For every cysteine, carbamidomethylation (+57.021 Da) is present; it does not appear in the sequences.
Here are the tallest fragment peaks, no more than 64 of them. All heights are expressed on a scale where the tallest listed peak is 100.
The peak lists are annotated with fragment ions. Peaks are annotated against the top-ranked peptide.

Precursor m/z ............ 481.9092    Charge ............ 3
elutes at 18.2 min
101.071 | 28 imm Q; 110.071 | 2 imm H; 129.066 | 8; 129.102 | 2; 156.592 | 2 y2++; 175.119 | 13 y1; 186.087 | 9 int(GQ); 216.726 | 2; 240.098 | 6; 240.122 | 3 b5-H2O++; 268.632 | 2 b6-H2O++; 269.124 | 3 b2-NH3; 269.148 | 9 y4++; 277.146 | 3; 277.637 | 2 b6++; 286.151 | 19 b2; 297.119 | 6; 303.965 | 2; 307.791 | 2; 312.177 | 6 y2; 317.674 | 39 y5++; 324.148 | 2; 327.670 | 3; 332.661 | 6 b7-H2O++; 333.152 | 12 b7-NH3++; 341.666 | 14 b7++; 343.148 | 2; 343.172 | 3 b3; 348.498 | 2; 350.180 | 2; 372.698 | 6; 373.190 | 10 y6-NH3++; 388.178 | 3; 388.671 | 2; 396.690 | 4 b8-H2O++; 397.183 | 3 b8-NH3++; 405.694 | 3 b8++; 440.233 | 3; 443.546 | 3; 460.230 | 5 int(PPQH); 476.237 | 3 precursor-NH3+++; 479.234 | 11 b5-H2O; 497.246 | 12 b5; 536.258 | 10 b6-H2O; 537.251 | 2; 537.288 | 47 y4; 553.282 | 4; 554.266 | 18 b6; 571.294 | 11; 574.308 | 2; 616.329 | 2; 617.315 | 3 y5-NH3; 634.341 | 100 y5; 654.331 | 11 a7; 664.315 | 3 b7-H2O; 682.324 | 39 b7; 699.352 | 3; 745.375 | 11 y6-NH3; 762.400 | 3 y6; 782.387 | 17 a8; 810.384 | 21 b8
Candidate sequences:
- ERGPGGQQPPQHR (99%)
Precursor mass error: -4.8 ppm | Matched intensity: 86% | Organism: Mus musculus | Precursor neutral mass: 1442.706 Da | Residues the ladder does not order: E1-R2, P4-G5, P10-Q11

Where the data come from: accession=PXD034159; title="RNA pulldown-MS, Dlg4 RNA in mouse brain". The sample originates from Mus musculus. The sample: material: brain lysate; extract: RNA pulldown eluate (biotin elution). The peptides result from digestion with trypsin. Note that the instrument was Q Exactive HF.